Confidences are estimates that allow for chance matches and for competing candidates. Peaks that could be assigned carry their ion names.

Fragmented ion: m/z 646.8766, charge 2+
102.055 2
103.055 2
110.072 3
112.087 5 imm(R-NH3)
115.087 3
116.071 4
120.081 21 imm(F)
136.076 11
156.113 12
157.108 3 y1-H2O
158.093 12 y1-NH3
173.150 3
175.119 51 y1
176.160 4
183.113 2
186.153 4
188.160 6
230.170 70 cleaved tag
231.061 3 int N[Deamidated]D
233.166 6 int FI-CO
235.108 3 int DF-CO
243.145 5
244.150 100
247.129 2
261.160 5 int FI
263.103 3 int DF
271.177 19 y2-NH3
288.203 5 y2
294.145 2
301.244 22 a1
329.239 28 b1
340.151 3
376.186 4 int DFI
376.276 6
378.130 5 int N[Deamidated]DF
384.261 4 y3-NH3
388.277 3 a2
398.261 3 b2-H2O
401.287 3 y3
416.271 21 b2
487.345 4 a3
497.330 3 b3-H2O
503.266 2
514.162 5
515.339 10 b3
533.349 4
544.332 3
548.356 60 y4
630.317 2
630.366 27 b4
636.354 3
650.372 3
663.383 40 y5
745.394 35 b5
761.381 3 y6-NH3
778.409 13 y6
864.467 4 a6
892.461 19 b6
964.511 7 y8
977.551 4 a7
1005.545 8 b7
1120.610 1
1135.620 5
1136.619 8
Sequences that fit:
* [TMT6plex]-VSVN[Deamidated]DFIIR, high
Monoisotopic mass: 1291.7339 Da
Intensity explained: 72%
Order taken from the database: none

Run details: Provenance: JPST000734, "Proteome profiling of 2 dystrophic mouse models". Taxonomy: Mus musculus. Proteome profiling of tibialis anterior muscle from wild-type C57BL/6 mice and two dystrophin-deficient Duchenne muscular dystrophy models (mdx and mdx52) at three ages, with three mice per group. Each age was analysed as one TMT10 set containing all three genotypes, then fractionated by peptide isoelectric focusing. Sample conditions: strain: C57BL/6 background; material: tibialis anterior muscle; health: mixed: healthy and Duchenne muscular dystrophy models; multiplexed genotypes: wild type, mdx, mdx52 (3 mice each); fraction: IEF fraction 13. The digestion used trypsin. For these measurements the instrument was Q Exactive and fragmentation was done by HCD.